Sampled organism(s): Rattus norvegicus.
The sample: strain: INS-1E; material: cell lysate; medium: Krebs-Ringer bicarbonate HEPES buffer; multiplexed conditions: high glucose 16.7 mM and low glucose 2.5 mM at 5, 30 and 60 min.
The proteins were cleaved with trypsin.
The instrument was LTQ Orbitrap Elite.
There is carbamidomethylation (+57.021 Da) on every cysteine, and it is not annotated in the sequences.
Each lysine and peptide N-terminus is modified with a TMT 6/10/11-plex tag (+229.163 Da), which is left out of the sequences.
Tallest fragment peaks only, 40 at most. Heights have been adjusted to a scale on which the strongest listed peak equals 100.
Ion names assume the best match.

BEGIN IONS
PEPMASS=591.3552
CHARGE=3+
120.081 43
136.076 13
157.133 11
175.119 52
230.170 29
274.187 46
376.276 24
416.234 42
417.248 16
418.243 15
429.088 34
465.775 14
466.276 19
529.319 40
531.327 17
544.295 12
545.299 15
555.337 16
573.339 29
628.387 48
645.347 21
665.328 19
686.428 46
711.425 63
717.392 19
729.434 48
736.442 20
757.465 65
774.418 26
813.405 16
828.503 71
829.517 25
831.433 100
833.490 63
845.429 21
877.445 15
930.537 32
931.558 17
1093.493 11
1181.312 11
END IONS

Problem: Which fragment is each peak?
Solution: {"imm(Y)": 136.076, "y1": 175.119, "intact tag": 230.170, "y2": 274.187, "b2": 416.234, "y7(2+)": 417.248, "y8(2+)": 465.775, "b3": 529.319, "b4": 628.387, "b5-H2O": 711.425, "b5": 729.434, "y6": 736.442, "y7": 833.490, "y8": 930.537}

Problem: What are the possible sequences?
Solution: ADLVTLPPYVTVVR, probability 0.99

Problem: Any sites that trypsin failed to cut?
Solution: None present.